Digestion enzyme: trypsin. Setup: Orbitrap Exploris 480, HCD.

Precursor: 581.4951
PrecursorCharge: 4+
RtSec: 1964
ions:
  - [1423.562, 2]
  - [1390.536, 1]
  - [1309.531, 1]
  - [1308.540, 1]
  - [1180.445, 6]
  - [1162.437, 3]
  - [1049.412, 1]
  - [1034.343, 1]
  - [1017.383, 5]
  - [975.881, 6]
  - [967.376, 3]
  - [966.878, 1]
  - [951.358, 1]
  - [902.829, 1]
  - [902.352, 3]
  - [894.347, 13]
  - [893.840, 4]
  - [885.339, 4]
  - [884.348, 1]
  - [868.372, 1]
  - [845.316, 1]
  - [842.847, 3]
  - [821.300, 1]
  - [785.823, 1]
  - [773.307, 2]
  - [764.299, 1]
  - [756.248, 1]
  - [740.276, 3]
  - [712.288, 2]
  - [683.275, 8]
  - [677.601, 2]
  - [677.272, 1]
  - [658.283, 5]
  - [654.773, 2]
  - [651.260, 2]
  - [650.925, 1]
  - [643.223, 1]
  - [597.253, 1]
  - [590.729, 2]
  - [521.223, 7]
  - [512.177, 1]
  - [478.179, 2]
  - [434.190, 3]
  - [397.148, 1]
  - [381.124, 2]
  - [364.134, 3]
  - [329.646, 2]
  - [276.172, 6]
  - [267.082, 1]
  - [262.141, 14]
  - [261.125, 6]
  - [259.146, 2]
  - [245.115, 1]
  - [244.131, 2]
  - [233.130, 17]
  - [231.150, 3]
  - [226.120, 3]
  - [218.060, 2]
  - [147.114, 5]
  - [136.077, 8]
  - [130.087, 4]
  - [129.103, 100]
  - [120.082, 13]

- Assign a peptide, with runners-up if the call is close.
  FKPYCNFDKYDEDHSGDDK, 0.99

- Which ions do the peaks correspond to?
  y1 147.114
y2 262.141
y4 434.190
y5 521.223
y6 658.283
y6^2 329.646
y7 773.307
y8 902.352
y9 1017.383
y10 1180.445
y10^2 590.729
y11 1308.540
y11^2 654.773
y12 1423.562
y12^2 712.288
y13^2 785.823
y14^2 842.847
y15^2 894.347
y16^2 975.881
y16^3 650.925
y17^3 683.275
b2 276.172
y1-18 129.103
y1-17 130.087
y2-18 244.131
y2-17 245.115
y8-18 884.348
y10-18 1162.437
y16-18^2 966.878
y16-17^2 967.376
b2-17 259.146
int CN 218.060
int PY-28 233.130
int PY 261.125
int YC 267.082
int PYC 364.134
int YCN 381.124
int DHSG 397.148
int PYCN 478.179
int PYCNFD 740.276
immonium F 120.082
immonium Y 136.077
y16^3 isotope 651.260

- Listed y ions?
  y1, y2, y4, y5, y6, y7, y8, y9, y10, y11, y12, y13, y14, y15, y16 and y17.